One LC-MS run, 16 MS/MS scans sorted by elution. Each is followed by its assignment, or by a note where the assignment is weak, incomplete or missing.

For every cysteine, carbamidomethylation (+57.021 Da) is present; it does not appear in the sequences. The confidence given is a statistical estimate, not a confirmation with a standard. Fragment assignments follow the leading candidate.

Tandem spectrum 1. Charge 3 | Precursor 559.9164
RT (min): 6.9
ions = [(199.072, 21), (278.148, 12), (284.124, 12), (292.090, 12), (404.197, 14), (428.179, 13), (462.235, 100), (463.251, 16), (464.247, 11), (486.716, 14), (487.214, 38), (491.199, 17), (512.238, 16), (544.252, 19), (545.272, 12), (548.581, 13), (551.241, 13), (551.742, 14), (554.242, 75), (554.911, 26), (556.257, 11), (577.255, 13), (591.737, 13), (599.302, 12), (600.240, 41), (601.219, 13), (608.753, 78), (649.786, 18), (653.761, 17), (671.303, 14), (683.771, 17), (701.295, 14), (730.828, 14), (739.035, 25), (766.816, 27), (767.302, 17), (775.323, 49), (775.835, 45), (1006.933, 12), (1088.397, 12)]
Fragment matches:
* 278.148 = y2
* 462.235 = y4
* 487.214 = b8(2+)
* 551.241 = b9(2+)
* 551.742 = b9(2+) M+1
* 554.242 = parent-NH3(3+)
* 577.255 = y5
* 600.240 = b10-NH3(2+)
* 608.753 = b10(2+)
* 766.816 = y13-NH3(2+)
* 775.323 = y13(2+)
Putative peptide: KAEREDEDQDPSMK, high, 90%
Modified residues: none
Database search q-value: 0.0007
Residues the ladder does not order: A2-D8, P11-S12, M13-K14

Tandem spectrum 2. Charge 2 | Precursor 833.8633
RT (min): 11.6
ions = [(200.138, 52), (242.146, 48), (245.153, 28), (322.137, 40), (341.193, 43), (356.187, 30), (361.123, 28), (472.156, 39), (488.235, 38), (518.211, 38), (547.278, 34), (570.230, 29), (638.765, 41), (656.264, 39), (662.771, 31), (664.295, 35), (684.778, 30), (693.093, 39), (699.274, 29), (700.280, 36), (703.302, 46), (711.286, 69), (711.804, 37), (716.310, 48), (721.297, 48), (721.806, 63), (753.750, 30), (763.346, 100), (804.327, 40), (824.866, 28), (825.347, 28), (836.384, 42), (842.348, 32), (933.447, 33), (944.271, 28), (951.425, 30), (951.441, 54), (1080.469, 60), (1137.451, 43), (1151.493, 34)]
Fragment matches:
* 200.138 = a2
* 356.187 = b3
* 570.230 = b5-NH3
* 656.264 = y12(2+)
* 699.274 = b6-NH3
* 711.286 = y13-H2O(2+)
* 711.804 = y13-NH3(2+)
* 716.310 = b6
* 763.346 = y7
* 824.866 = parent-H2O(2+)
* 825.347 = parent-NH3(2+)
* 951.425 = y9
* 1080.469 = y10
* 1151.493 = y11
Putative peptide: NLQCAESTTCQAGAR, high, 90%
Modified residues: only the fixed ones
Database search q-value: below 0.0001
Residues the ladder does not order: N1-Q3, S7-T8, T9-R15

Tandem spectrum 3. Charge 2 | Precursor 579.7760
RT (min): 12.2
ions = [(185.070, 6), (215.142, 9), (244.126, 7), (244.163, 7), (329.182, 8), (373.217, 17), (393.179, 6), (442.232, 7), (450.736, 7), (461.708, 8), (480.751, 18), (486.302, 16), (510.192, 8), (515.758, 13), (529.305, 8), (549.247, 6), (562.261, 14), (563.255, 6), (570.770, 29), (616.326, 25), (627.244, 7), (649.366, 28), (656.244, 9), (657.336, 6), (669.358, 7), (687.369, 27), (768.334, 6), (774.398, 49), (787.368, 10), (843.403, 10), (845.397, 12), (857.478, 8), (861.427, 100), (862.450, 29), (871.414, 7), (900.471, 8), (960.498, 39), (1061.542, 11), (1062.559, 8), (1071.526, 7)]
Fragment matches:
* 373.217 = y3
* 450.736 = y7(2+)
* 486.302 = y4
* 510.192 = b4
* 570.770 = parent-H2O(2+)
* 649.366 = y5
* 768.334 = b6-H2O
* 900.471 = y7
Putative peptide: EENHYLTPR, very high, 98%
Modified residues: none
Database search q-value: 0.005
Residues the ladder does not order: N3-H4, T7-R9

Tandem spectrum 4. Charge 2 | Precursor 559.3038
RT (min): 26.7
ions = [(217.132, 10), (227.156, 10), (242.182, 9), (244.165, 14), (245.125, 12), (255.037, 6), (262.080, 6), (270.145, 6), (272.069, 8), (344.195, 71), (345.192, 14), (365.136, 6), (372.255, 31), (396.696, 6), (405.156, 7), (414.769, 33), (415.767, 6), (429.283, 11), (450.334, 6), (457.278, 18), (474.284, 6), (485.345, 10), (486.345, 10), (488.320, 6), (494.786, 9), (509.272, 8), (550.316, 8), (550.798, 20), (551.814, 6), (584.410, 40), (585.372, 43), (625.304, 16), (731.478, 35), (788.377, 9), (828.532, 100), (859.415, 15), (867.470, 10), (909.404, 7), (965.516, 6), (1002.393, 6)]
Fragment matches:
* 217.132 = internal PF-CO
* 244.165 = y2
* 245.125 = internal PF
* 272.069 = b2-H2O
* 344.195 = internal PFV
* 372.255 = y3
* 405.156 = internal CPF
* 414.769 = y7(2+)
* 457.278 = internal PFVI
* 485.345 = y4
* 488.320 = internal FVIK
* 494.786 = y8(2+)
* 584.410 = y5
* 585.372 = internal PFVIK
* 731.478 = y6
* 828.532 = y7
Putative peptide: ECPFVIKPK, very high, 99%
Modified residues: only the fixed ones
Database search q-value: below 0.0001
Residues the ladder does not order: P8-K9

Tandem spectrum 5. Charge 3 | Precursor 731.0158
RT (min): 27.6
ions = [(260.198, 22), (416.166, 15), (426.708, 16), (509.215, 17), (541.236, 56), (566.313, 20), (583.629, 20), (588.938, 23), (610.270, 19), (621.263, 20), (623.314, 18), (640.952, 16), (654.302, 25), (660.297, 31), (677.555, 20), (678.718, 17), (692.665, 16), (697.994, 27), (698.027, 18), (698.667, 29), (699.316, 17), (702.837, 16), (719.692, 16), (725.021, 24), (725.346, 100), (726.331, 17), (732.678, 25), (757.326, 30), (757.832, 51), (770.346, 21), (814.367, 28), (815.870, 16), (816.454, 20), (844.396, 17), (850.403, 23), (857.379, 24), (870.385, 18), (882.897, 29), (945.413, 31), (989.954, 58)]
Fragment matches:
* 541.236 = y8(2+)
* 660.297 = y16(3+)
* 697.994 = y17(3+)
* 702.837 = b13-NH3(2+)
* 725.021 = parent-H2O(3+)
* 725.346 = parent-NH3(3+)
* 757.326 = y12(2+)
* 757.832 = y12(2+) M+1
* 770.346 = y5
* 850.403 = b15(2+)
* 857.379 = y6
* 989.954 = y16(2+)
Putative peptide: VLTNHIHTGHHSSMFWMR, high, 90%
Modified residues: none
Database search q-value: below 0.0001
Residues the ladder does not order: T3-I6, H7-H10, H11-S12, M14-F15, W16-R18

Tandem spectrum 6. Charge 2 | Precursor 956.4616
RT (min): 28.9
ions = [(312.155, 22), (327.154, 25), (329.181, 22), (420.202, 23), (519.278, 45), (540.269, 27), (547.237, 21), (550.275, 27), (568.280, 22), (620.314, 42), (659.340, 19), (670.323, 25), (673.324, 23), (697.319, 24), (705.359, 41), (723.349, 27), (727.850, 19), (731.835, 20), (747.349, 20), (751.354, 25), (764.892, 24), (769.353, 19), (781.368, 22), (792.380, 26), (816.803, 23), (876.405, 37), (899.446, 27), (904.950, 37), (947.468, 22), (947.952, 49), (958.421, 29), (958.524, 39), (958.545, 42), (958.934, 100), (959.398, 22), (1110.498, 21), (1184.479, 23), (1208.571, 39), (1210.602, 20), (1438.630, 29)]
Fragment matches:
* 312.155 = b3-H2O
* 420.202 = y4
* 519.278 = y5
* 697.319 = b12(2+)
* 705.359 = y6
* 723.349 = b6
* 727.850 = y13(2+)
* 781.368 = b14-H2O(2+)
* 947.468 = parent-H2O(2+)
* 947.952 = parent-NH3(2+)
Putative peptide: DTIQHQQGEAVWVSEGK, high, 90%
Modified residues: none
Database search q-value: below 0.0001
Residues the ladder does not order: D1-Q4, H5-Q6, Q7-V11, S14-K17

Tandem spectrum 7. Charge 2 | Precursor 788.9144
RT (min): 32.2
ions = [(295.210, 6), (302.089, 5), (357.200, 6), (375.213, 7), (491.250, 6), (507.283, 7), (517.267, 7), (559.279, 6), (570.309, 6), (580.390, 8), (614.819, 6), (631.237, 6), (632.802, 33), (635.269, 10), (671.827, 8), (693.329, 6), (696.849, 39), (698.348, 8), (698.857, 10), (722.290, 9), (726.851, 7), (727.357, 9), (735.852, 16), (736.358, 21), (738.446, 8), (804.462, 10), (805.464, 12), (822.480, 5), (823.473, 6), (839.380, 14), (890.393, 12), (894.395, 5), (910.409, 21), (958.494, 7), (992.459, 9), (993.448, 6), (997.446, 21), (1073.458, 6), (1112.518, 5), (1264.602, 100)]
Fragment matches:
* 295.210 = b3-H2O
* 632.802 = y12(2+)
* 696.849 = y13(2+)
* 738.446 = b8
* 839.380 = y7
* 910.409 = y8
* 997.446 = y9
* 1264.602 = y12
Putative peptide: ALKPGLSAYADDVEK, high, 90%
Modified residues: none
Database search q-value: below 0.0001
Residues the ladder does not order: A1-L2, P4-L6, Y9-K15

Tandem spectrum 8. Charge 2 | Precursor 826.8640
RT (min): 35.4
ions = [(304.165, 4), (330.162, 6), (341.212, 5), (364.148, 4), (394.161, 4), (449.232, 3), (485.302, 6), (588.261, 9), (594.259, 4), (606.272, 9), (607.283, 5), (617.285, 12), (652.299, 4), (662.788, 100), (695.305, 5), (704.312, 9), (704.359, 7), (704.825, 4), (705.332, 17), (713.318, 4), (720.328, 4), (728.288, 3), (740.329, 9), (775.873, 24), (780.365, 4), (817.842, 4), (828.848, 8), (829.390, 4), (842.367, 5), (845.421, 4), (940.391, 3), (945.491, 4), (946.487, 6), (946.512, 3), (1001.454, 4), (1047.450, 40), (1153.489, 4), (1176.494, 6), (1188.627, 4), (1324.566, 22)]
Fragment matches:
* 341.212 = y3
* 695.305 = y6-H2O
* 704.312 = y12(2+)
* 713.318 = y6
* 740.329 = b7
* 817.842 = parent-H2O(2+)
* 842.367 = y7
* 940.391 = b9
Putative peptide: SSAPYFSAECPDPPK, high, 90%
Modified residues: only the fixed ones
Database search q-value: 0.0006
Residues the ladder does not order: S1-A3, P4-S7, C10-D12, P13-K15

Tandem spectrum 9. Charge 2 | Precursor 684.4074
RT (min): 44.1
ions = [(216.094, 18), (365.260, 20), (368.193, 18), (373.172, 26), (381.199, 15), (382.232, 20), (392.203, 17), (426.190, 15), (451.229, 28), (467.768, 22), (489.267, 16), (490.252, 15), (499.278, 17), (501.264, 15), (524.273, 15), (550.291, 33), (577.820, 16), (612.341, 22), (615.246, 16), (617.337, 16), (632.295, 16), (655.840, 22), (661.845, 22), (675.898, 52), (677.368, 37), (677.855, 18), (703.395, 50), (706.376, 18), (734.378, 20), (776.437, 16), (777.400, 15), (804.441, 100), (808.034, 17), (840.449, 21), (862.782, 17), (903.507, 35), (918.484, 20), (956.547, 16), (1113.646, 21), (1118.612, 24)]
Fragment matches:
* 617.337 = y5
* 675.898 = parent-NH3(2+)
Putative peptide: RVPLTALLNQSR, low, 60%

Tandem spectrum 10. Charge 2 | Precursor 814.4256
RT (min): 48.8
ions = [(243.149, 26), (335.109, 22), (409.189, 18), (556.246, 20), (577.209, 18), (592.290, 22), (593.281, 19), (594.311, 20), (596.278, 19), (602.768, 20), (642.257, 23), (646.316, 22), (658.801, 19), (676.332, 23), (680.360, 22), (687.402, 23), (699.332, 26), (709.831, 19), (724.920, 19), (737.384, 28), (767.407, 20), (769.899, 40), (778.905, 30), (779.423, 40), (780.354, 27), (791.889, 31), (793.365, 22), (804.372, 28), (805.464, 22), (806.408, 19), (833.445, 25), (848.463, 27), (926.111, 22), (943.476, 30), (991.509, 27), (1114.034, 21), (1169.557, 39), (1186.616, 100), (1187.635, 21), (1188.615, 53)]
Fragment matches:
* 680.360 = y6
* 769.899 = y13-H2O(2+)
* 778.905 = y13(2+)
* 779.423 = y7
* 1186.616 = y10
Putative peptide: AQNKPFYVVAESFK, high, 90%
Modified residues: none
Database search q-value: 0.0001
Residues the ladder does not order: Q2-K4, P5-Y7, V9-K14

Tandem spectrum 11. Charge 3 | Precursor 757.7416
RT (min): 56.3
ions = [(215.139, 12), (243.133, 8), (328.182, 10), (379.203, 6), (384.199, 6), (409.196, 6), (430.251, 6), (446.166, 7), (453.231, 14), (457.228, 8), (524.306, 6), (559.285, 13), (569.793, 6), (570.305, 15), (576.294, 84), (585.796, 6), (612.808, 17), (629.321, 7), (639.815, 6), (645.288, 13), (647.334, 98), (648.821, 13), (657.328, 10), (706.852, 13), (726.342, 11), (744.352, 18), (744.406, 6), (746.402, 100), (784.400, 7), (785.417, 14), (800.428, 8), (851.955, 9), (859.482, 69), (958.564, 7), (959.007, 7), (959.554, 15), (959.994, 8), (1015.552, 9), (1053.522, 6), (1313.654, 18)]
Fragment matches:
* 215.139 = a2
* 243.133 = b2
* 430.251 = y9(2+)
* 453.231 = b4-H2O
* 569.793 = b10-NH3(2+)
* 570.305 = b5
* 576.294 = y6
* 612.808 = b11-H2O(2+)
* 629.321 = y7-H2O
* 647.334 = y7
* 648.821 = b12-NH3(2+)
* 657.328 = b12(2+)
* 744.406 = y15(2+)
* 746.402 = y8
* 784.400 = b7
* 859.482 = y9
* 958.564 = y10
* 1313.654 = b12
Putative peptide: ELLDVVDKNESAVIVAPTSSGK, high, 90%
Modified residues: none
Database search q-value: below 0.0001
Residues the ladder does not order: E1-L2, L3-V5, V6-D7, K8-A12, P17-K22

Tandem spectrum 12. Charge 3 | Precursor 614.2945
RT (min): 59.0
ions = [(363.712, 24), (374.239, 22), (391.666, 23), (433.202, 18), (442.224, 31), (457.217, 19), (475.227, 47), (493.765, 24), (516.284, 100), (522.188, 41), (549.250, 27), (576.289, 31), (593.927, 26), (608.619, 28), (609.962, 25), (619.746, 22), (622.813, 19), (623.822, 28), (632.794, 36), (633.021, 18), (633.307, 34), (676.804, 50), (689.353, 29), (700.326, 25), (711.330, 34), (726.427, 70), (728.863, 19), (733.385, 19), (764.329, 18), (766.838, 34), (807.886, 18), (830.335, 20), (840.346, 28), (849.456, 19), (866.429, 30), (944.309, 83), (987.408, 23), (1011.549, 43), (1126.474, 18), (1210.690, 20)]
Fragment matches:
* 363.712 = y6(2+)
* 391.666 = b7(2+)
* 516.284 = y4
* 608.619 = parent-NH3(3+)
* 726.427 = y6
* 764.329 = b7-H2O
Putative peptide: GDHPIMMGFEPLVNQR, low, 60%

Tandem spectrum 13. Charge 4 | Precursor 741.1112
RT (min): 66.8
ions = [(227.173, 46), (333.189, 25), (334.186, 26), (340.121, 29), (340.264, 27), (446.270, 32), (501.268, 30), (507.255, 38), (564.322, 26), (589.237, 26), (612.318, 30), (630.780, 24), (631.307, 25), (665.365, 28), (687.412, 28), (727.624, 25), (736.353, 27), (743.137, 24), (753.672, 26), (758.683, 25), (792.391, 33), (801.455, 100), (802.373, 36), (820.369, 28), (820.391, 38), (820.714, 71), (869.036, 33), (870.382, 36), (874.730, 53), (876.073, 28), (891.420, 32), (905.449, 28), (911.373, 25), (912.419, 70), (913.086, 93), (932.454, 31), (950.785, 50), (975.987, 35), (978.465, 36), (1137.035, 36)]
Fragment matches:
* 227.173 = b2
* 333.189 = y3
* 340.264 = b3
* 446.270 = y4
* 687.412 = y6
* 801.455 = y7
* 820.369 = y21(3+)
* 874.730 = y22(3+)
* 912.419 = y23(3+)
* 1137.035 = y19(2+)
Putative peptide: LLIYGEYCSHMEHAQNTLNQLLASR, high, 90%
Modified residues: only the fixed ones
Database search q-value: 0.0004
Residues the ladder does not order: G5-E6, Y7-L18, Q20-L21, A23-R25

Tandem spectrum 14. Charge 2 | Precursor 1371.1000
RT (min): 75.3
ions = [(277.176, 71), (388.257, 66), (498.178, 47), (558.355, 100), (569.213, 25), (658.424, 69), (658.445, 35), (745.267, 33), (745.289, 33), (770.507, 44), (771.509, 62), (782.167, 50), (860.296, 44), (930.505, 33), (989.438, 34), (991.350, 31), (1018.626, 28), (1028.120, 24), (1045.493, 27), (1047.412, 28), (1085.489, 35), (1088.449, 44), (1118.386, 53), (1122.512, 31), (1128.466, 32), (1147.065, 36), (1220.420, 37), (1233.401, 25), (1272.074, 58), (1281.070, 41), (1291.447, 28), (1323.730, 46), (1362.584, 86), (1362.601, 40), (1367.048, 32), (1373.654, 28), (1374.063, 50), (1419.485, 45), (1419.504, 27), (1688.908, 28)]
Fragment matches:
* 388.257 = y3
* 558.355 = y5
* 745.289 = b6
* 770.507 = y7
* 1018.626 = y9
* 1118.386 = b9
* 1362.584 = parent-NH3(2+)
* 1419.485 = b12
Putative peptide: LEEEDEDEEDGESGCTFLVGLIQK, high, 90%
Modified residues: only the fixed ones
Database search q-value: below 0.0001
Residues the ladder does not order: L1-E6, D7-E9, D10-E12, S13-C15, T16-F17, L18-V19, G20-L21, I22-K24

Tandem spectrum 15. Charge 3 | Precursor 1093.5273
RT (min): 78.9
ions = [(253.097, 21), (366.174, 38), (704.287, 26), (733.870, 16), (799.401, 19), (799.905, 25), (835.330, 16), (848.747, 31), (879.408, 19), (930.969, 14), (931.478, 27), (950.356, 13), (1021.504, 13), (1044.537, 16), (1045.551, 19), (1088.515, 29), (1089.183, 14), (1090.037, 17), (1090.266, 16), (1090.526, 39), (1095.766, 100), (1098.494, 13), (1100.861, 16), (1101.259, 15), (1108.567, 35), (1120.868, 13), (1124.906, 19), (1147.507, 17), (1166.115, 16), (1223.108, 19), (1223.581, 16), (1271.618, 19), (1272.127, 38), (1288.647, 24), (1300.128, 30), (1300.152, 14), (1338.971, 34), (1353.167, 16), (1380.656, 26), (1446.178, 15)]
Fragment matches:
* 704.287 = b6
* 835.330 = b7
* 930.969 = y17(2+)
* 931.478 = y17(2+) M+1
* 950.356 = b8
* 1021.504 = y27(3+)
* 1044.537 = y19(2+)
* 1108.567 = y20(2+)
Putative peptide: SEDMLQMDIQNISSQESFQHVLTTGLQAK, low, 60%

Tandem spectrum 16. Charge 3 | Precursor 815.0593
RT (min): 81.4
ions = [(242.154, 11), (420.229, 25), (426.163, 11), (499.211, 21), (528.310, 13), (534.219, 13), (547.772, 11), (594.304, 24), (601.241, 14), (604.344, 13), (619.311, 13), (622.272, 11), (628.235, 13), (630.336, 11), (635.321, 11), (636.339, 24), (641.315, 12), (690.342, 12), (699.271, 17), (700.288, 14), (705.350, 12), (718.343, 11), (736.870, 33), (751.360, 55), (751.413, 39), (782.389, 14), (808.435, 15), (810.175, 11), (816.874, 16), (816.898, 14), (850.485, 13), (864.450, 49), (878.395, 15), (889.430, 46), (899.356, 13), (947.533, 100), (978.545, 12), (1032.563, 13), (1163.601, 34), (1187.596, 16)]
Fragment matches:
* 420.229 = y3
* 426.163 = b3
* 604.344 = y5
* 628.235 = b5
* 699.271 = b6
* 751.413 = y6
* 808.435 = y15(2+)
* 850.485 = y7
* 864.450 = y16-NH3(2+)
* 899.356 = b8
* 947.533 = y8
Putative peptide: FYDMAAEASPDAQVPVFLALCK, high, 90%
Modified residues: only the fixed ones
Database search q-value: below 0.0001
Residues the ladder does not order: F1-D3, M4-A5, S9-V14, L18-A19, L20-K22

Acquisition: Source organism: Homo sapiens. Tissue ground under liquid nitrogen, lysed, TCA precipitated, trypsin digested; phosphopeptides enriched by IMAC; nanoElute reversed-phase gradient, timsTOF Pro in PASEF mode. Sample conditions: material: esophagogastric junction tissue. Cleaved with trypsin.